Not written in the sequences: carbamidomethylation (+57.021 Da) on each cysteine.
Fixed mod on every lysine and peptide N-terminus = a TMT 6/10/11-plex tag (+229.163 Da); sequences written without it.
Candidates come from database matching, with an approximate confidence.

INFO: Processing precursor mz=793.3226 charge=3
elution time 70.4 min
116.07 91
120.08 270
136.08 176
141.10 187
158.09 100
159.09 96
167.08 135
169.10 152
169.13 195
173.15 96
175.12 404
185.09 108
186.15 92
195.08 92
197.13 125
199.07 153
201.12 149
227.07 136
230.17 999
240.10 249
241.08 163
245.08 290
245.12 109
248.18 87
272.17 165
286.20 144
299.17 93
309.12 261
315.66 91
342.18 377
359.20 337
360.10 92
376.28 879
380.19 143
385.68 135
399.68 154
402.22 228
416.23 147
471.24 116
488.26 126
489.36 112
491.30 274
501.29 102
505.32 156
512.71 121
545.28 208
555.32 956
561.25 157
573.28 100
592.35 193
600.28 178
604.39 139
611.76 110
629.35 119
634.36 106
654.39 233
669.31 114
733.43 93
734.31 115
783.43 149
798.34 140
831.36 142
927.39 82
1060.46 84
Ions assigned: 175.12 -> y1, 359.20 -> y3, 555.32 -> y5, 654.39 -> y6, 783.43 -> y7, 402.22 -> b2, 158.09 -> y1-NH3, 245.12 -> y2-NH3, 342.18 -> y3-NH3, 471.24 -> b3-H3PO4, 600.28 -> b4-H3PO4, 360.10 -> internal-DED, 230.17 -> cleaved tag
Proposed peptides:
1. GDS[+79.9663]ES[+79.9663]EEDEDLEVPVPSR	0.90
Calculated mass: 2376.9450 Da
Precursor mass error: +0.4 ppm
Matched intensity: 35%
Backbone bonds with an ion: 6 of 17
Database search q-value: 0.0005
Source protein: cAMP-dependent protein kinase type II-alpha regulatory subunit (PRKAR2A, P13861)
Location: 76-93
Protein's organism: Homo sapiens
Neutral mass: 2376.946 Da

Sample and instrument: Sample from Homo sapiens. Sample details: strain: KKU-055; material: biliary tract cancer cells; extract: IMAC phosphopeptide enrichment. Proteins were cut into peptides with trypsin. Analysis was carried out on Q Exactive.